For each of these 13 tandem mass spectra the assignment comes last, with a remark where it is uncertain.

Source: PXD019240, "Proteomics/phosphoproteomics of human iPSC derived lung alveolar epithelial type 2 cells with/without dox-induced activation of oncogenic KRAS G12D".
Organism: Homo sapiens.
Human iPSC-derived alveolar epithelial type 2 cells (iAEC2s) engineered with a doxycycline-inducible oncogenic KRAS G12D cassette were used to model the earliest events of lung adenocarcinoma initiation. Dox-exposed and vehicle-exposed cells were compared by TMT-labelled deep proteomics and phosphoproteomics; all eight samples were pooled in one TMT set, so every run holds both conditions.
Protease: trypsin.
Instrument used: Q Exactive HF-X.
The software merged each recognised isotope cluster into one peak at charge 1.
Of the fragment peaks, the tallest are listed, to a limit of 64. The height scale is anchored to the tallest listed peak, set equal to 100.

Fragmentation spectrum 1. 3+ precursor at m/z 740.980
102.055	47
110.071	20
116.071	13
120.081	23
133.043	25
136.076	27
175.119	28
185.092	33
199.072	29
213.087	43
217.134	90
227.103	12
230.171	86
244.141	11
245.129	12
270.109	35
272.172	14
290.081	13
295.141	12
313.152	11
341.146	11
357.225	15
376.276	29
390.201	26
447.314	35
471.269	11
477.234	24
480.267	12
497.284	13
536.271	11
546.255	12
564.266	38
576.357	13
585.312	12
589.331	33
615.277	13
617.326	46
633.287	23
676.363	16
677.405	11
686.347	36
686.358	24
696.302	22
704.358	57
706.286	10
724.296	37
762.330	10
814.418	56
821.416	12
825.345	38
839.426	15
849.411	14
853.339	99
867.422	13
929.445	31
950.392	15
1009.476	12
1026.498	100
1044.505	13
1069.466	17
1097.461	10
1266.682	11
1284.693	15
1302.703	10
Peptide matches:
1. [+229.1629]-C[+57.0215]SSC[+57.0215]EPFPDGATNNLS[+79.9663]R	firm
Bond coverage: 8 of 16
Peaks accounted for:
- imm. E, 102.055
- imm. F, 120.081
- imm. C(cam), 133.043
- y1, 175.119
- tag ion, 230.171
- y2-H3PO4, 244.141
- int(PDG), 270.109
- int(PDGA), 341.146
- y3-H3PO4, 357.225
- b1, 390.201
- y4-H3PO4, 471.269
- b2, 477.234
- a3, 536.271
- b3-H2O, 546.255
- b3, 564.266
- y5-H3PO4, 585.312
- y6-H3PO4, 686.358
- a4, 696.302
- b4-H2O, 706.286
- b4, 724.296
- y8-H3PO4, 814.418
- a5, 825.345
- b5, 853.339
- y9-H3PO4, 929.445
- b6, 950.392
- y10-H3PO4, 1026.498
- a7, 1069.466
- b7, 1097.461

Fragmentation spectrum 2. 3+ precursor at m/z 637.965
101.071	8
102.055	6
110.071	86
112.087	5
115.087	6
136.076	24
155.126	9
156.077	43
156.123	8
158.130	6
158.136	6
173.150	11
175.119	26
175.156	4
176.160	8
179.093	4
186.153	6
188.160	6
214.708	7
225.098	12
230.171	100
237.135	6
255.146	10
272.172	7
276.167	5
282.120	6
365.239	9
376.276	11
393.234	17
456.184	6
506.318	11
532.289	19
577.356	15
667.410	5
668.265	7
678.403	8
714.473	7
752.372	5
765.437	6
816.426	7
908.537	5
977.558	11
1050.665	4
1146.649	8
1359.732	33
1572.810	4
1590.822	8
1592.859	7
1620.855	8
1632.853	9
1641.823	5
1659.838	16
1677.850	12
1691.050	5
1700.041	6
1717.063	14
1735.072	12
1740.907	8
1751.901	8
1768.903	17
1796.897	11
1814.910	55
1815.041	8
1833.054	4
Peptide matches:
1. [+229.1629]-YLATSQPRPDSSGS[+79.9663]H	fair
2. [+229.1629]-YLATSQPRPDSS[+79.9663]GSH	speculative
3. [+229.1629]-YLATSQPRPDS[+79.9663]SGSH	speculative
Peaks accounted for for the leading candidate:
- imm. Q, 101.071
- imm. H, 110.071
- imm. R-NH3, 112.087
- imm. Y, 136.076
- y1, 156.077
- y2-H3PO4, 225.098
- tag ion, 230.171
- y3-H3PO4, 282.120
- a1, 365.239
- b1, 393.234
- y5-H3PO4, 456.184
- b2, 506.318
- b3, 577.356
- y12++, 668.265
- b4, 678.403
- b5, 765.437
- b8, 1146.649

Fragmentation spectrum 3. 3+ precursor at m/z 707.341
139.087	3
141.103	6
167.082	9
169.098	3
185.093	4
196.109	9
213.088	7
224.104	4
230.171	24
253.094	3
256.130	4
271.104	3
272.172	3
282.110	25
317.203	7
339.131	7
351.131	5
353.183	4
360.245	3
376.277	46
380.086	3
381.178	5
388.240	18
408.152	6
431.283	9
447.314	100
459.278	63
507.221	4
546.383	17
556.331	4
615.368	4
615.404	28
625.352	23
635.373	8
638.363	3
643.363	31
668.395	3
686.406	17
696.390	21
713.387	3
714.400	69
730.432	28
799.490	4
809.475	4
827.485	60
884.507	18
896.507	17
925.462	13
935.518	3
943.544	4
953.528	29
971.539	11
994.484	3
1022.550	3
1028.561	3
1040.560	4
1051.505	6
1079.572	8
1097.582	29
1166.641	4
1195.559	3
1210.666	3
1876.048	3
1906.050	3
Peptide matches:
1. [+229.1629]-SAAPSALGSGS[+79.9663]PDS[+79.9663]VAK[+229.1629]	firm
Bond coverage: 15 of 16
Peaks accounted for:
- int(AP-CO), 141.103
- int(PS-H2O), 167.082
- int(AP), 169.098
- int(PS), 185.093
- int(PD), 213.088
- tag ion, 230.171
- int(APS), 256.130
- b1, 317.203
- a2, 360.245
- y1, 376.277
- int(S[+79.9663]PD), 380.086
- b2, 388.240
- a3, 431.283
- y2, 447.314
- b3, 459.278
- y3, 546.383
- b4, 556.331
- a5, 615.368
- y4-H3PO4, 615.404
- b5-H2O, 625.352
- b5, 643.363
- a6, 686.406
- b6-H2O, 696.390
- y4, 713.387
- b6, 714.400
- y5-H3PO4, 730.432
- a7, 799.490
- b7-H2O, 809.475
- b7, 827.485
- b8, 884.507
- y6, 925.462
- a9, 943.544
- b9-H2O, 953.528
- b9, 971.539
- y7-H3PO4, 994.484
- b10, 1028.561
- y8-H3PO4, 1051.505
- b11-H3PO4, 1097.582
- b11, 1195.559

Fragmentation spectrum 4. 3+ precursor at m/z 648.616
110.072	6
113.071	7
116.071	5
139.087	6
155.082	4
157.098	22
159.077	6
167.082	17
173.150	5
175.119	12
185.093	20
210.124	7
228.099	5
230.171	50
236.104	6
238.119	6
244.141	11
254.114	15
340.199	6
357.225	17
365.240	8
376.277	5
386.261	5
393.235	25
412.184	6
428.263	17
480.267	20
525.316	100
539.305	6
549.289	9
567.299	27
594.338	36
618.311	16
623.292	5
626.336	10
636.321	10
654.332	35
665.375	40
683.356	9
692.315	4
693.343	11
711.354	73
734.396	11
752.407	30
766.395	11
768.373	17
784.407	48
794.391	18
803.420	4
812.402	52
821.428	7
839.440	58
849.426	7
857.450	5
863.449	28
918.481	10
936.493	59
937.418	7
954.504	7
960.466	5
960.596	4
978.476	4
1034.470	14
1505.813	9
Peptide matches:
1. [+229.1629]-YSSSGTPSSAS[+79.9663]PALS[+79.9663]R	good
Bond coverage: 8 of 15
Peaks accounted for:
- int(PS-CO), 157.098
- int(GT), 159.077
- int(PS-H2O), 167.082
- y1, 175.119
- int(PS), 185.093
- tag ion, 230.171
- y2-H3PO4, 244.141
- y3-H3PO4, 357.225
- a1, 365.240
- b1, 393.235
- y4-H3PO4, 428.263
- b2, 480.267
- y5-H3PO4, 525.316
- a3, 539.305
- b3-H2O, 549.289
- b3, 567.299
- y5, 623.292
- a4, 626.336
- b4-H2O, 636.321
- b4, 654.332
- a5, 683.356
- y6-H3PO4, 692.315
- b5-H2O, 693.343
- b5, 711.354
- a6, 784.407
- b6-H2O, 794.391
- b6, 812.402
- y9-H3PO4, 937.418
- b8-H2O, 978.476
- y10-H3PO4, 1034.470

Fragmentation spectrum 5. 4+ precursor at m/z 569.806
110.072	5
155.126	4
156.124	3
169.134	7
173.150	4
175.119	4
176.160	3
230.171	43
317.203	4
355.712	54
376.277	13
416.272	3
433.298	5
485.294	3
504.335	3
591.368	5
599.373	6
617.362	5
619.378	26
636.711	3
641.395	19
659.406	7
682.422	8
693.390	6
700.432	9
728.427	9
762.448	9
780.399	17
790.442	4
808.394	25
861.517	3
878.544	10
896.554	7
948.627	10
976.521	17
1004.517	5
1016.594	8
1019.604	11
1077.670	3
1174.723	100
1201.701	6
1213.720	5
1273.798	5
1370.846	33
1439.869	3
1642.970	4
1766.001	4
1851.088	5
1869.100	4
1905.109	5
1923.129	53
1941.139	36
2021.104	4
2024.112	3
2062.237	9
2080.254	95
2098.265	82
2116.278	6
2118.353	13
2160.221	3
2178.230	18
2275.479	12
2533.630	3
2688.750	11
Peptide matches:
1. [+229.1629]-SVS[+79.9663]RS[+79.9663]PVPEK[+229.1629]SQK[+229.1629]	firm
Bond coverage: 10 of 12
Peaks accounted for:
- tag ion, 230.171
- b1, 317.203
- y1, 376.277
- b2, 416.272
- b3-H3PO4, 485.294
- y2, 504.335
- y3, 591.368
- b4-H3PO4, 641.395
- b5-H3PO4, 808.394
- y4, 948.627
- b7-H3PO4, 1004.517
- y5, 1077.670
- y6, 1174.723
- y7, 1273.798
- y8, 1370.846
- y9-H3PO4, 1439.869

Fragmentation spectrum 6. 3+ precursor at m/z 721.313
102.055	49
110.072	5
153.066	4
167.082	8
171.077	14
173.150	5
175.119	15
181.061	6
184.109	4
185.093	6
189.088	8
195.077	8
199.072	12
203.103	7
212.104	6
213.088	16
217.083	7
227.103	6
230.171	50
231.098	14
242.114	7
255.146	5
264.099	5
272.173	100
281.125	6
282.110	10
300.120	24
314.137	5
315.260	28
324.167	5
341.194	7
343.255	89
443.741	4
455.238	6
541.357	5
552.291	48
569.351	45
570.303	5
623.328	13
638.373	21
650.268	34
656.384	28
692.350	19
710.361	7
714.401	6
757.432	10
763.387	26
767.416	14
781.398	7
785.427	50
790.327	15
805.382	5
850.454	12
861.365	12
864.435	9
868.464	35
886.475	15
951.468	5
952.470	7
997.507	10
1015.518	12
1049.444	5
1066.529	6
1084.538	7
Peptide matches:
1. [+229.1629]-IPESETESTAS[+79.9663]APNS[+79.9663]PR	tentative
2. [+229.1629]-IPESETES[+79.9663]TASAPNS[+79.9663]PR	speculative
3. [+229.1629]-IPESETEST[+79.9663]ASAPNS[+79.9663]PR	speculative
Peaks accounted for for the leading candidate:
- imm. E, 102.055
- int(ST-H2O), 171.077
- y1, 175.119
- int(PN-CO), 184.109
- int(ST), 189.088
- int(ES-H2O), 199.072
- int(ET-CO), 203.103
- int(PN), 212.104
- int(ET-H2O), 213.088
- int(ES), 217.083
- int(PE), 227.103
- tag ion, 230.171
- int(ET), 231.098
- y2-NH3, 255.146
- y2, 272.173
- int(PES), 314.137
- a1, 315.260
- y3-H3PO4, 341.194
- b1, 343.255
- y4-H3PO4, 455.238
- a3, 541.357
- y5-H3PO4, 552.291
- b3, 569.351
- y6-H3PO4, 623.328
- b4-H2O, 638.373
- y5, 650.268
- b4, 656.384
- a5, 757.432
- b5-H2O, 767.416
- b5, 785.427
- y7-H3PO4, 790.327
- y8-H3PO4, 861.365
- b6-H2O, 868.464
- b6, 886.475
- b7-H2O, 997.507
- b7, 1015.518
- y10-H3PO4, 1049.444
- b8-H2O, 1084.538

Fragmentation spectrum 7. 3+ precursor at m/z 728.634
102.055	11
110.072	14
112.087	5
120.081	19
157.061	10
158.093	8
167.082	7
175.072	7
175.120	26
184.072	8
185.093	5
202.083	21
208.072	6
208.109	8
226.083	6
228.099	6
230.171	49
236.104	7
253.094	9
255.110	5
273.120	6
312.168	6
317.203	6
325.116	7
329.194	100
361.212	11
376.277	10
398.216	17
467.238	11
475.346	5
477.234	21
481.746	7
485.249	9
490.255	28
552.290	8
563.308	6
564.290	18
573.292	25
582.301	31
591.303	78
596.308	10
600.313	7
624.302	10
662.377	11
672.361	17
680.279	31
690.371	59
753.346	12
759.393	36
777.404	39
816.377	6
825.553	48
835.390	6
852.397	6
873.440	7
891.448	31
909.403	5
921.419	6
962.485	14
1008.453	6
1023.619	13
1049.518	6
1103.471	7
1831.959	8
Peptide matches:
1. [+229.1629]-METVSNASSSS[+79.9663]NPSS[+79.9663]PGR	tentative
2. [+229.1629]-METVSNASSS[+79.9663]SNPSS[+79.9663]PGR	speculative
3. [+229.1629]-METVSNASS[+79.9663]SSNPSS[+79.9663]PGR	speculative
Peaks accounted for for the leading candidate:
- imm. E, 102.055
- imm. R-NH3, 112.087
- int(SS-H2O), 157.061
- y1-NH3, 158.093
- int(PS-H2O), 167.082
- int(SS), 175.072
- y1, 175.120
- int(SN-H2O), 184.072
- int(PS), 185.093
- int(SN), 202.083
- tag ion, 230.171
- int(SNA-H2O), 255.110
- int(SNA), 273.120
- y3-NH3, 312.168
- y3, 329.194
- b1, 361.212
- y4-H3PO4, 398.216
- y5-H3PO4, 485.249
- b2, 490.255
- a3, 563.308
- b3-H2O, 573.292
- y6-H3PO4, 582.301
- b3, 591.303
- a4, 662.377
- b4-H2O, 672.361
- y6, 680.279
- b4, 690.371
- b5-H2O, 759.393
- b5, 777.404
- b6-H2O, 873.440
- b6, 891.448
- b7, 962.485
- b8, 1049.518

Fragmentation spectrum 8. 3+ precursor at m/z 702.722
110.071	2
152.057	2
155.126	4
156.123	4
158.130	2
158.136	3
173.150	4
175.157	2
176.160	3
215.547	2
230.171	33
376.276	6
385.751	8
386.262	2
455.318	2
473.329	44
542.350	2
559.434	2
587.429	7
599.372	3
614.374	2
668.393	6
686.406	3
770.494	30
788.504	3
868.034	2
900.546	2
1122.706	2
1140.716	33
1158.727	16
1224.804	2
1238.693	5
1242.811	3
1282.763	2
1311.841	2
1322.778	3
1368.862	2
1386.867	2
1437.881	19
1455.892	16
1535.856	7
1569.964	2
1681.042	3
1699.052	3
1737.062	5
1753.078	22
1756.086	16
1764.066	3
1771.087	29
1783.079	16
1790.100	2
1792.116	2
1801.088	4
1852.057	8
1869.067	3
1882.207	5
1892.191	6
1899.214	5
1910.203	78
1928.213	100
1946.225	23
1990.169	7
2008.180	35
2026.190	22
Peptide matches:
1. [+229.1629]-K[+229.1629]NS[+79.9663]PK[+229.1629]SGS[+79.9663]PK[+229.1629]	firm
Bond coverage: 5 of 9
Peaks accounted for:
- tag ion, 230.171
- y1, 376.276
- b3-H3PO4++, 385.751
- y2-H2O, 455.318
- y2, 473.329
- y3-H3PO4, 542.350
- a1, 559.434
- b1, 587.429
- y4-H3PO4, 599.372
- y5-H3PO4, 686.406
- b3-H3PO4, 770.494
- y7-H3PO4, 1140.716
- b5-H3PO4, 1224.804
- y7, 1238.693
- b6-H3PO4, 1311.841
- b5, 1322.778
- b7-H3PO4, 1368.862
- b8-H3PO4, 1535.856

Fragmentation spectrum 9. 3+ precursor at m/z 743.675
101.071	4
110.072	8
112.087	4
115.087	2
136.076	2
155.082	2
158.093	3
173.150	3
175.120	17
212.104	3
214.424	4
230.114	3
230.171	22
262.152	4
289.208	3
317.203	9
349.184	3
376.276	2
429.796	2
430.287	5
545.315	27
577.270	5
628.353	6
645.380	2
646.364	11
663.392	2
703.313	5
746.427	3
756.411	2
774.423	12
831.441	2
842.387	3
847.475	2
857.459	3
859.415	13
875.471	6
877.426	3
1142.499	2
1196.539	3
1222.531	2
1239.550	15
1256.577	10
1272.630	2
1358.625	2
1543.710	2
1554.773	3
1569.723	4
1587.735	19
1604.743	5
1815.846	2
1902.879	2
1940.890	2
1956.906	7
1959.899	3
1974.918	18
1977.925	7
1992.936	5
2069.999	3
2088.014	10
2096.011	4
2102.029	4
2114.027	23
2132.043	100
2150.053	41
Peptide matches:
1. [+229.1629]-SIDTQTPGGADRGS[+79.9663]NNSSR	firm
Bond coverage: 11 of 18
Peaks accounted for:
- imm. Q, 101.071
- imm. R-NH3, 112.087
- y1-NH3, 158.093
- y1, 175.120
- int(PGG), 212.104
- tag ion, 230.171
- y2, 262.152
- a1, 289.208
- b1, 317.203
- y3, 349.184
- b2, 430.287
- b3, 545.315
- y5, 577.270
- b4-H2O, 628.353
- b4, 646.364
- y7-H3PO4, 703.313
- a5, 746.427
- b5-H2O, 756.411
- b5, 774.423
- a6, 847.475
- b6-H2O, 857.459
- y8-H3PO4, 859.415
- b6, 875.471
- y13-H3PO4, 1256.577
- b11, 1272.630
- b14-H3PO4, 1554.773

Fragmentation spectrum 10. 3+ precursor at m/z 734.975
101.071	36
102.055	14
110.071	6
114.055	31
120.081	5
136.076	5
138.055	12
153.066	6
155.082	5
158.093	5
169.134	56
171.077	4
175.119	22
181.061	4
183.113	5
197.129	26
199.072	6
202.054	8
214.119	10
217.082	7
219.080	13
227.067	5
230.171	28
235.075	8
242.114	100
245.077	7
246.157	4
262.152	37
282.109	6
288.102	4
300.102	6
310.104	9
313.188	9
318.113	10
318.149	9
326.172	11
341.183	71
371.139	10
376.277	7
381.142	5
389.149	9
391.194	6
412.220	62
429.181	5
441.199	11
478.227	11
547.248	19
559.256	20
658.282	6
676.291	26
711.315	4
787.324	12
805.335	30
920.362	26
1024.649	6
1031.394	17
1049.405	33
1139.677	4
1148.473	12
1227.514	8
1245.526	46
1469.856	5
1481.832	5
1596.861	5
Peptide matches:
1. [+42.0106]-AQVAM[+15.9949]STLPVEDEES[+79.9663]SESR	good
Bond coverage: 9 of 18
Peaks accounted for:
- imm. Q, 101.071
- imm. E, 102.055
- b1, 114.055
- y1-NH3, 158.093
- int(PV-CO), 169.134
- y1, 175.119
- int(PV), 197.129
- int(SE-H2O), 199.072
- a2, 214.119
- int(SE), 217.082
- int(AM[+15.9949]), 219.080
- int(ED-H2O), 227.067
- int(M[+15.9949]S), 235.075
- b2, 242.114
- int(ED), 245.077
- y2, 262.152
- a3, 313.188
- int(VAM[+15.9949]), 318.149
- int(PVE), 326.172
- b3, 341.183
- y3, 391.194
- b4, 412.220
- int(PVED), 441.199
- y4, 478.227
- y5-H3PO4, 547.248
- b5, 559.256
- y6-H3PO4, 676.291
- y7-H3PO4, 805.335
- y8-H3PO4, 920.362
- y9-H3PO4, 1049.405
- y10-H3PO4, 1148.473
- y11-H3PO4, 1245.526

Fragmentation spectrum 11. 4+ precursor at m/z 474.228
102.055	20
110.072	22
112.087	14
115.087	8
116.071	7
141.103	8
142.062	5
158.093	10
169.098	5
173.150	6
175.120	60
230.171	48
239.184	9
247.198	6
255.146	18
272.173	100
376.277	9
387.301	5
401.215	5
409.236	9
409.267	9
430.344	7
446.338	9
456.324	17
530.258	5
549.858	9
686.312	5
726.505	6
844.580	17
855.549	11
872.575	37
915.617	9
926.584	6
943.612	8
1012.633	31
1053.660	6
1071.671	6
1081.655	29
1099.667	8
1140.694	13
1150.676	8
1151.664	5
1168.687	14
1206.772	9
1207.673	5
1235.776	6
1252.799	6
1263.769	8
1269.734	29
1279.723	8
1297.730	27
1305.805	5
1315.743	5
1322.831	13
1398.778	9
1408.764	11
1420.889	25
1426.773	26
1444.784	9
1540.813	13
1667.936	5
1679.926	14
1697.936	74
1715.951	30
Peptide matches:
1. [+229.1629]-RK[+229.1629]EAS[+79.9663]SS[+79.9663]EEPR	fair
2. [+229.1629]-RK[+229.1629]EAS[+79.9663]S[+79.9663]SEEPR	speculative
3. [+229.1629]-RK[+229.1629]EASS[+79.9663]S[+79.9663]EEPR	speculative
Peaks accounted for for the leading candidate:
- imm. E, 102.055
- imm. R-NH3, 112.087
- y1-NH3, 158.093
- y1, 175.120
- tag ion, 230.171
- y2-NH3, 255.146
- y2, 272.173
- y3, 401.215
- y4, 530.258
- y6-H3PO4, 686.312
- b2-NH3, 726.505
- a3, 844.580
- b3-NH3, 855.549
- b3, 872.575
- a4, 915.617
- b4-NH3, 926.584
- b4, 943.612
- b5-H3PO4, 1012.633
- b6-H3PO4, 1099.667

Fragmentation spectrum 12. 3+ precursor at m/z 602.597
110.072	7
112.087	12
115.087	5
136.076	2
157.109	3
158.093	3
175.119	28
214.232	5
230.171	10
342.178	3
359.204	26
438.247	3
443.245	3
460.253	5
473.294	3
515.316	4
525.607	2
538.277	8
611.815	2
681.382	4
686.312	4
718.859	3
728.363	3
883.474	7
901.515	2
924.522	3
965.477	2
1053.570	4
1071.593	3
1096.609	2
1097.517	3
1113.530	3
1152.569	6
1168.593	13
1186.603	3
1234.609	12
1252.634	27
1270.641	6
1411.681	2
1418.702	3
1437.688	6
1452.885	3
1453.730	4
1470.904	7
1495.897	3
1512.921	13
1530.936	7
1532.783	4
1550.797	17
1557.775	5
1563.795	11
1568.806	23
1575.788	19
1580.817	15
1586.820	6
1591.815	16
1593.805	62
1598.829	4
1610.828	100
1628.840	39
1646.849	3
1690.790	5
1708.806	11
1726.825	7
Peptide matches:
1. [+229.1629]-ERPSS[+79.9663]REDT[+79.9663]PSR	tentative
2. [+229.1629]-ERPS[+79.9663]SREDT[+79.9663]PSR	speculative
3. [+229.1629]-ERPS[+79.9663]S[+79.9663]REDTPSR	speculative
Peaks accounted for for the leading candidate:
- imm. R-NH3, 112.087
- y1-H2O, 157.109
- y1-NH3, 158.093
- y1, 175.119
- tag ion, 230.171
- y3-NH3, 342.178
- y3, 359.204
- b2, 515.316
- b4-H2O, 681.382
- y6-H3PO4, 686.312
- b6-H3PO4, 924.522
- b7-H3PO4, 1053.570
- b8-H3PO4, 1168.593

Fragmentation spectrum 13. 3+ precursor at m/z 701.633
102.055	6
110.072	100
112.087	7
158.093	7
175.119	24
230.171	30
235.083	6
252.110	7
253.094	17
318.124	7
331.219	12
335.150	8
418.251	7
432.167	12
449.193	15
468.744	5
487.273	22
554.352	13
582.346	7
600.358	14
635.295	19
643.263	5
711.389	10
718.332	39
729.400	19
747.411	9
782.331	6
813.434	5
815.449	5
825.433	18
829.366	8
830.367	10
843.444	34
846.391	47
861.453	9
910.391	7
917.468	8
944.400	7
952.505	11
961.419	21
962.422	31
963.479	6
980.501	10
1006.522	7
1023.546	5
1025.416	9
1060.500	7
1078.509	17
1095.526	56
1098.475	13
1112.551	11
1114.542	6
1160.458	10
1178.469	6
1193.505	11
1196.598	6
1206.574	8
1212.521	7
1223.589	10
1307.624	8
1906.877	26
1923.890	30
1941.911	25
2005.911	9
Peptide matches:
1. [+229.1629]-TSS[+79.9663]LENHDQM[+15.9949]SVNC[+57.0215]R	good
Bond coverage: 9 of 14
Peaks accounted for:
- imm. E, 102.055
- imm. H, 110.072
- imm. R-NH3, 112.087
- y1-NH3, 158.093
- y1, 175.119
- tag ion, 230.171
- int(NH), 252.110
- int(HD), 253.094
- y2-NH3, 318.124
- b1, 331.219
- y2, 335.150
- b2, 418.251
- y3-NH3, 432.167
- y3, 449.193
- b3-H3PO4, 487.273
- b4-H3PO4, 600.358
- y5, 635.295
- y6-CH4SO, 718.332
- b5-H3PO4, 729.400
- y6, 782.331
- b6-H3PO4, 843.444
- y7-CH4SO, 846.391
- y7, 910.391
- y8-CH4SO, 961.419
- b7-H3PO4, 980.501
- y8, 1025.416
- b8-H3PO4, 1095.526
- y9-CH4SO, 1098.475
- b8, 1193.505
- y10-CH4SO, 1212.521
- b9-H3PO4, 1223.589